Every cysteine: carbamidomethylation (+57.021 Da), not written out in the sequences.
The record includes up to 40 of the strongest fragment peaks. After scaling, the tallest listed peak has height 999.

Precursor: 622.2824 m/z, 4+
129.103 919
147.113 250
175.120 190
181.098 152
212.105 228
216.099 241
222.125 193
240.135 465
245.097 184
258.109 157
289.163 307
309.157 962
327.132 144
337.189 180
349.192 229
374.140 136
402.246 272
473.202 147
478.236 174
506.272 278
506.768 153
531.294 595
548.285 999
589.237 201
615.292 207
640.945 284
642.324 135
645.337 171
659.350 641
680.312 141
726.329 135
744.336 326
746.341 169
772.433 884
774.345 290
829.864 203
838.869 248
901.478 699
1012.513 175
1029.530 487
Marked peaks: y1 at 147.113, y3 at 349.192, y4 at 478.236, y5 at 615.292, y6 at 744.336, y11^2 at 680.312, y13^2 at 774.345, y14^2 at 838.869, y16^3 at 640.945, y1-H2O at 129.103, y6-H2O at 726.329, y14-H2O^2 at 829.864, b2-H2O at 240.135, b3-H2O at 337.189, b5-H2O at 548.285, b6-H2O at 645.337, internal-PPN at 309.157, internal-PM(+15.99)E at 374.140
Possible identities:
1. EKPPNPM(+15.99)EGMTEEQKEHEAMK | 90%
Modifications: oxidation on M7 | Formula: C102H164N28O38S3 | Theoretical neutral mass: 2485.0923 Da | Explained intensity: 49% | Bonds covered: 9 of 20 | Source protein: Chaperone Ric-8A (RIC8A, Q9NPQ8) | Precursor neutral mass: 2485.100 Da | Order not fixed by the main ion series: E1-N5, P6-M7, G9-M10, T11-K15, A19-M20

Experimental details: The sample under study is from Homo sapiens. Ions fragmented via HCD.